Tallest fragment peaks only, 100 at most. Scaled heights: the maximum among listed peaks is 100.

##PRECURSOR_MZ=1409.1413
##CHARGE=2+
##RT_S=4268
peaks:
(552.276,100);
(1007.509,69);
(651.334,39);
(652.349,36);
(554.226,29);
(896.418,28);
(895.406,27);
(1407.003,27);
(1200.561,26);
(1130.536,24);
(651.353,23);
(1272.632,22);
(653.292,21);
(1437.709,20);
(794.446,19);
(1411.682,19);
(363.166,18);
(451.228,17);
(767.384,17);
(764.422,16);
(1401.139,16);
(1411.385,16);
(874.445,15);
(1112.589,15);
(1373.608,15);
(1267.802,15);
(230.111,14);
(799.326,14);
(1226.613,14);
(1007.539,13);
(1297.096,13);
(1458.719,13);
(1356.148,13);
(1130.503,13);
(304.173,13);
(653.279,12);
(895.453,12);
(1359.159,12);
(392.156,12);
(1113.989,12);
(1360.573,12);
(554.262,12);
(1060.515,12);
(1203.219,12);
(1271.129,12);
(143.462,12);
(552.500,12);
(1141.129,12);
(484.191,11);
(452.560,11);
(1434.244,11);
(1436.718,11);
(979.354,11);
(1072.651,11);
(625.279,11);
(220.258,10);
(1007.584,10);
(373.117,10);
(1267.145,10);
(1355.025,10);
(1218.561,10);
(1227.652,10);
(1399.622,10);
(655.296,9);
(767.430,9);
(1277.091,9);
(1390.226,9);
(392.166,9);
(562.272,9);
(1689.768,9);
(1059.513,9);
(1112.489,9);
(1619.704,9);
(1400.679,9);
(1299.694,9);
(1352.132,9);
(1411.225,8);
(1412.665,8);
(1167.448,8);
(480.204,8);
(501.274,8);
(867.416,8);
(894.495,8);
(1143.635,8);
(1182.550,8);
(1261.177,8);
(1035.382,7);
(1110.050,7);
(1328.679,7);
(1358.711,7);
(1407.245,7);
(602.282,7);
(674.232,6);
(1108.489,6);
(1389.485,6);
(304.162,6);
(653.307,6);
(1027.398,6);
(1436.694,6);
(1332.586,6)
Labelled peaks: [(304.162, "y2"), (363.166, "a3"), (451.228, "y3"), (552.276, "y4"), (554.226, "b4"), (651.353, "y5"), (653.292, "b5"), (764.422, "y6"), (895.406, "b7"), (1007.509, "y8"), (1182.550, "b10-H2O"), (1200.561, "b10"), (1332.586, "a11"), (1352.132, "y22 2+"), (1360.573, "b11")]
ID: (+57.02)-GEFYVIEYAAC(+57.02)DATYNEIVTFER, likely, 75%

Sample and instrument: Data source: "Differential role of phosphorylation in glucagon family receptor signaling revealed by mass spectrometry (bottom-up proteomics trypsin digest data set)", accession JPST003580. Species: Homo sapiens. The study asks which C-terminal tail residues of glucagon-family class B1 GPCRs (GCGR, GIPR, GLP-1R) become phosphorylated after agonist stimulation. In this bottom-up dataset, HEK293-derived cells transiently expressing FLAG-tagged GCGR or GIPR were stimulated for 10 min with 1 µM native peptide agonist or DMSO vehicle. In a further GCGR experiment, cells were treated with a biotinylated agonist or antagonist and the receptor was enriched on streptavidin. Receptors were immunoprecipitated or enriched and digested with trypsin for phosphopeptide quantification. Proteolysis: trypsin.